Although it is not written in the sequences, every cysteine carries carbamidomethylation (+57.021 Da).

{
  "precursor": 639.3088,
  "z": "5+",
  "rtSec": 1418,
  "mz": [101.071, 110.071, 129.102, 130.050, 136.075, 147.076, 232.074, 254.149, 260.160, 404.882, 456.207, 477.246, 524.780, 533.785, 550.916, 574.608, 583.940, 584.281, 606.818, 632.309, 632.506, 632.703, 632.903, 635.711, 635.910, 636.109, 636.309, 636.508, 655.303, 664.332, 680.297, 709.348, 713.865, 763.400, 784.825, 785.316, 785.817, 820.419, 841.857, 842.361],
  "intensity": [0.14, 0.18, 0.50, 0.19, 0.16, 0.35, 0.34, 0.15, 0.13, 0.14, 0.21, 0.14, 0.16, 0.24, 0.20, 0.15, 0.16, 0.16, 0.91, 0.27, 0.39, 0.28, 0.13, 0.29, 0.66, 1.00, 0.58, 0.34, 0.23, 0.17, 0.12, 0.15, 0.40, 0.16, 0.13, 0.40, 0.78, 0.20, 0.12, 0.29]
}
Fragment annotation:
147.076 y1 +Q
260.160 y2 +L
606.818 y10(2+)
404.882 y10(3+)
664.332 y11(2+) +D
713.865 y12(2+) +V
763.400 y13(2+) +V
820.419 y14(2+) +N
130.050 y1-17
456.207 b4-18
680.297 b6-18
635.711 prec-18(5+)
635.910 prec-17(5+)
101.071 imm. Q
110.071 imm. H
136.075 imm. Y
636.109 prec-17(5+) 13C
636.309 prec-17(5+) 13C2
636.508 prec-17(5+) 13C3
Interpretation: ETKN[Deamidated]SHQNKGHYQNVVDVREEHSSKLQ
Probability: 0.60
Other possibilities: ETKNSHQN[Deamidated]KGHYQNVVDVREEHSSKLQ (0.10); ETKNSHQNKGHYQ[Deamidated]NVVDVREEHSSKLQ (0.05); ETKNSHQ[Deamidated]NKGHYQNVVDVREEHSSKLQ (0.05); another sequence or form (0.20)
Neutral mass: 3191.508 Da

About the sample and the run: The sample under study is from Homo sapiens. Sample details: material: ejaculated spermatozoa. MS/MS fragmentation: HCD.